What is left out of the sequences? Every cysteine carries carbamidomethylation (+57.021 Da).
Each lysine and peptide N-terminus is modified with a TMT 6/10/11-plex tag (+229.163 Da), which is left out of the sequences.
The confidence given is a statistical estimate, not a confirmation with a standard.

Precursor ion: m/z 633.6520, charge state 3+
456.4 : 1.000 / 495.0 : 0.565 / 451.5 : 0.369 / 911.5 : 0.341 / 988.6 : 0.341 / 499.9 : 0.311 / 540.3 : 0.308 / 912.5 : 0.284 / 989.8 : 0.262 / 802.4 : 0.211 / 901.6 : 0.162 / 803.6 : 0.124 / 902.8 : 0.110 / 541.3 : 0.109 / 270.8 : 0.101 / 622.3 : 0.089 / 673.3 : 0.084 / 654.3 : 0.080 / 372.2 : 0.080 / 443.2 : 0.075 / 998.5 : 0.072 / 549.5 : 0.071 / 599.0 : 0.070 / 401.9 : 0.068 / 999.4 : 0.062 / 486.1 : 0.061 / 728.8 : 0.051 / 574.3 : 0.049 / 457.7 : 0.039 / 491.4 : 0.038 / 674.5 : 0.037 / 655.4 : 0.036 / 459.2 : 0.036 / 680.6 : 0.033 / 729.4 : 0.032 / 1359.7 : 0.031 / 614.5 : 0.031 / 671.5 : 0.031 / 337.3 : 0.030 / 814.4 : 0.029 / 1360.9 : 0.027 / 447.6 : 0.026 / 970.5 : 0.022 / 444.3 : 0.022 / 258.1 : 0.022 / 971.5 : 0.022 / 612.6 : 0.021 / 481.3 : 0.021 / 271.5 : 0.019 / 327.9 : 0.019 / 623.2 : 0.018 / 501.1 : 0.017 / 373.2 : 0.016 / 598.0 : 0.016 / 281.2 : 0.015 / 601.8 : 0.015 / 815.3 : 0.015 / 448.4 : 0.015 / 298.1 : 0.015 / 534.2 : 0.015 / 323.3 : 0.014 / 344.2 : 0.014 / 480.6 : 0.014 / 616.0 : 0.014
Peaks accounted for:
| m/z | ion |
|---|---|
| 270.8 | y(5)²⁺ |
| 443.2 | y(4) |
| 444.3 | y(4) 13C |
| 451.5 | b(6)²⁺ |
| 456.4 | y(8)²⁺ |
| 495.0 | b(7)²⁺ |
| 499.9 | y(9)²⁺ |
| 540.3 | y(5) |
| 541.3 | y(5) 13C |
| 549.5 | y(10)²⁺ |
| 574.3 | b(3) |
| 654.3 | y(6) |
| 671.5 | b(10)-H2O²⁺ |
| 673.3 | b(4) |
| 674.5 | b(4) 13C |
| 680.6 | b(10)²⁺ |
| 728.8 | b(11)²⁺ |
| 802.4 | b(5) |
| 803.6 | b(5) 13C |
| 814.4 | y(7) |
| 815.3 | y(7) 13C |
| 901.6 | b(6) |
| 911.5 | y(8) |
| 970.5 | b(7)-H2O |
| 988.6 | b(7) |
| 989.8 | b(7) 13C |
| 998.5 | y(9) |
| 1359.7 | b(10) |
| 1360.9 | b(10) 13C |
Candidate peptides:
1) LCAVEVSPCNPPGNR (prob. 99%)
Modified residues: only the fixed ones
Monoisotopic mass: 1897.9341 Da
Share of listed intensity explained: 78%
Bond coverage: 9 of 14
From protein: Glucose-6-phosphate 1-dehydrogenase (PAPYR_3263, A0ABQ8UN60)
Location: 679-693
Neutral mass: 1897.934 Da
Stretches of unproven order: L1-A3, P12-R15

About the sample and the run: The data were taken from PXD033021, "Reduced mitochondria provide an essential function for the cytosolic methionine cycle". The material is from Paratrimastix pyriformis. Conditions of this sample: material: cells; tmt channels: differential centrifugation subcellular fractions (LOPIT). The protease here was trypsin. Precursors were fragmented using CID; instrument: Orbitrap Fusion. Low-resolution MS/MS; allow 0.5 m/z on fragment masses.